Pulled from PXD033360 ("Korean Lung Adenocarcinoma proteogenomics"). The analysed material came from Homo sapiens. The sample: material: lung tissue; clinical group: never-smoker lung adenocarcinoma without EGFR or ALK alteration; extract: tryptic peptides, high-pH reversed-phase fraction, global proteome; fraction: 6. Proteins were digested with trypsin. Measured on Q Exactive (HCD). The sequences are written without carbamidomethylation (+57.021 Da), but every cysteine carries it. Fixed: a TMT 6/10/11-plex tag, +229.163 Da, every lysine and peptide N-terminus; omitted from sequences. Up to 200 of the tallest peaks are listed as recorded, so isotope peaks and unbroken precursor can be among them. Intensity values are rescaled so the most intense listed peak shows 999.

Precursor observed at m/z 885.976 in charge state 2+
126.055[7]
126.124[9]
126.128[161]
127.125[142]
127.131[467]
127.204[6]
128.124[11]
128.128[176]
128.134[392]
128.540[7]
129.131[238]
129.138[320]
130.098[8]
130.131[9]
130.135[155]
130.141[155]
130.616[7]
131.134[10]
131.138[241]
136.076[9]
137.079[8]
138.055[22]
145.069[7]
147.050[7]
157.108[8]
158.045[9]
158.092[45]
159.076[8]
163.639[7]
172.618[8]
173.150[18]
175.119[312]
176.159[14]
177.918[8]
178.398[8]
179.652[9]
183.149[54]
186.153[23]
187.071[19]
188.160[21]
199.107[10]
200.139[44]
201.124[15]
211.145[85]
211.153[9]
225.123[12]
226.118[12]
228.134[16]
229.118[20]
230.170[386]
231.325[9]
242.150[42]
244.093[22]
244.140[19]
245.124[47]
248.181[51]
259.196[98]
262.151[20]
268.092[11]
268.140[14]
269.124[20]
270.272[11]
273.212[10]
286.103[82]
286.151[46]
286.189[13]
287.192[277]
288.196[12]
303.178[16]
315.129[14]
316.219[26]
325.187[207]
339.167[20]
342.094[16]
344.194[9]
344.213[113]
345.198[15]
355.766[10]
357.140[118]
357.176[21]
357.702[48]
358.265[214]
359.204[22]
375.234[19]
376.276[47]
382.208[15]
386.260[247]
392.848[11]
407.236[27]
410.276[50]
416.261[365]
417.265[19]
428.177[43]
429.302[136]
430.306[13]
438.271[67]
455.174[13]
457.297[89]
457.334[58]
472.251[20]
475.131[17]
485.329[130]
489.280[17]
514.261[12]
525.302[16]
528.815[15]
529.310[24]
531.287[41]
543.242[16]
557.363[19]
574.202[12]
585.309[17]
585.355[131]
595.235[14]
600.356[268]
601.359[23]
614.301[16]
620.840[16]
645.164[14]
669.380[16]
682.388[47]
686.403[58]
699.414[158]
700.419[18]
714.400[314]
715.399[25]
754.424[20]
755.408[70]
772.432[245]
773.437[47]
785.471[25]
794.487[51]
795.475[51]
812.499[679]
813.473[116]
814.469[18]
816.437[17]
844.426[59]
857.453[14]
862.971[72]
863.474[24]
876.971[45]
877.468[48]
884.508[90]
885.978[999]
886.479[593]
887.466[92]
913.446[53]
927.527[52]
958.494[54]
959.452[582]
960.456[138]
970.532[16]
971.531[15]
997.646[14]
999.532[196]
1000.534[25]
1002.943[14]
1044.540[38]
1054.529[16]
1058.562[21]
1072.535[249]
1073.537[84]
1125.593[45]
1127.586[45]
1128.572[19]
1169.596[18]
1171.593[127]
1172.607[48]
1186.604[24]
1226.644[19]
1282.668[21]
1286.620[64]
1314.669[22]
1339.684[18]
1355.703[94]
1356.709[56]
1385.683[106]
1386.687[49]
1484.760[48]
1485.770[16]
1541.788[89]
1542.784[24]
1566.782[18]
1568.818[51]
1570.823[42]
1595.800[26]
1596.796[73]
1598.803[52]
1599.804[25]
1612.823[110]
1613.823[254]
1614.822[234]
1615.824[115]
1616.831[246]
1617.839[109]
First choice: GGLQEVADQLDLQR (90%)
Mods: only the fixed ones
Molecular formula: C72[13C]4H128N21[15N]O26
Intensity explained: 52%
Backbone bonds with an ion: 12 of 13
Protein's organism: Homo sapiens
Observed mass: 1769.937 Da
Fragment assignments:
prec++ 885.978
prec++ M+1 886.479
reporter 127.131
reporter 128.134
cleaved tag 230.170
y3 416.261
reporter 129.138
b5 714.400
y1 175.119
b1 287.192
y6 772.432
reporter 131.138
reporter 129.131
b8 999.532
reporter 128.128
reporter 126.128
reporter 130.141
reporter 130.135
reporter 127.125
a3 429.302
b4 585.355
b6 813.473
b2 344.213
a1 259.196
b11 1355.703
b3 457.297
y6-NH3 755.408
a5 686.403
b11 M+1 1356.709
y8 958.494
prec-H2O++ M+1 877.468
y13 1484.760
y6 M+1 773.437
y2-NH3 286.151
y1-NH3 158.092
prec-H2O++ 876.971
b9 1127.586
y4 531.287
a2 316.219
b5 M+1 715.399
a6 785.471
b8 M+1 1000.534
y10 1186.604
y11 1314.669
internal-QEV 357.176
internal-QEV-H2O 339.167
y6-H2O 754.424
a4 557.363
y3 M+1 417.265
b6 M+1 814.469
y2 303.178
y13 M+1 1485.770
a8 971.531
internal-ADQ 315.129
a3 M+1 430.306
y4-NH3 514.261
b1 M+1 288.196
reporter 128.124
reporter 131.134
reporter 126.124
reporter 130.131
y1-H2O 157.108